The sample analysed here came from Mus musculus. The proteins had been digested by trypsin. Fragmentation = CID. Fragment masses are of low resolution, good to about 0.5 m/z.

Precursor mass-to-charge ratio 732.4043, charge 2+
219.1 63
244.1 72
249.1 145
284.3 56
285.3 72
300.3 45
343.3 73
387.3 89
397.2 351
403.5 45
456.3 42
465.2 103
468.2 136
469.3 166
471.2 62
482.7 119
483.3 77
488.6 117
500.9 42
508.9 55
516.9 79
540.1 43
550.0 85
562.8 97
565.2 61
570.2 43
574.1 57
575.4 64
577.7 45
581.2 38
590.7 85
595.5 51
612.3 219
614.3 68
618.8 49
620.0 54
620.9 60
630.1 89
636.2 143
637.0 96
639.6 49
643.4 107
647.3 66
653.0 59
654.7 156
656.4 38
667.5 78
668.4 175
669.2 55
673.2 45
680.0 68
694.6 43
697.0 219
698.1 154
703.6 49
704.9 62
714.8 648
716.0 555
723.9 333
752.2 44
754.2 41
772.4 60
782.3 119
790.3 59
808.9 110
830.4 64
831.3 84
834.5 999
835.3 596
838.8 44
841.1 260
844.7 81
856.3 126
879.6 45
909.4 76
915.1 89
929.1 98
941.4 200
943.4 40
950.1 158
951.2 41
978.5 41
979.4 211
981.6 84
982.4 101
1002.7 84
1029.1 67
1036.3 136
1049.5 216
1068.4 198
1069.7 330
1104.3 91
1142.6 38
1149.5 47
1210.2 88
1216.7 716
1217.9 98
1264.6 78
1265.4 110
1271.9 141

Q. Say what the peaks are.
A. 300.3 (y2), 397.2 (y3), 468.2 (y4), 834.5 (y8), 981.6 (y9), 249.1 (b2), 483.3 (b4), 630.1 (b5), 465.2 (b4-18), 612.3 (b5-18), 978.5 (b9-18), 1049.5 (b10-18)

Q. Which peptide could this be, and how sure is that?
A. {"TFFSFPAVVAPFK[Label:13C(6)]": "99%"}